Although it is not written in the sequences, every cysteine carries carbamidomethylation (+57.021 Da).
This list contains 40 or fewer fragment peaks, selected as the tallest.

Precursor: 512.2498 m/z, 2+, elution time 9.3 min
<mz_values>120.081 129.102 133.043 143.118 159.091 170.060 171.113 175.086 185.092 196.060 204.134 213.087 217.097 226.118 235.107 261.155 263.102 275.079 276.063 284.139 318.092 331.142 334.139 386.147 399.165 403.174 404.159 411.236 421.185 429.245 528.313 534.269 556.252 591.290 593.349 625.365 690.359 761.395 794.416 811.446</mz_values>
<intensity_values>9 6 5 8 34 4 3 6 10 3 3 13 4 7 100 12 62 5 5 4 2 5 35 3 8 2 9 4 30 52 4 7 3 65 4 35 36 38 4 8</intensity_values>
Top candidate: DFAVGICNK
Match confidence: confident
Mods: only the fixed ones; Elemental formula: C44H70N12O14S; Calculated mass: 1022.4855 Da; Neutral mass: 1022.485 Da; Stretches of unproven order: D1-F2, N8-K9
Fragment ions:
235.107 → a2
591.290 → y5
263.102 → b2
761.395 → y7
690.359 → y6
334.139 → b3
421.185 → y3
261.155 → y2
120.081 → F immonium
404.159 → y3-NH3
143.118 → internal AV-CO
534.269 → y4
129.102 → y1-H2O
133.043 → C(cam) immonium
331.142 → internal GIC
275.079 → internal CN
171.113 → internal AV
403.174 → y3-H2O

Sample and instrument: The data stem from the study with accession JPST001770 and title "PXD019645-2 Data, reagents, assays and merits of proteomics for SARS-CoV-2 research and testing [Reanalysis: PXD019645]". Proteolysis was carried out with trypsin. MS instrument: Orbitrap Fusion Lumos.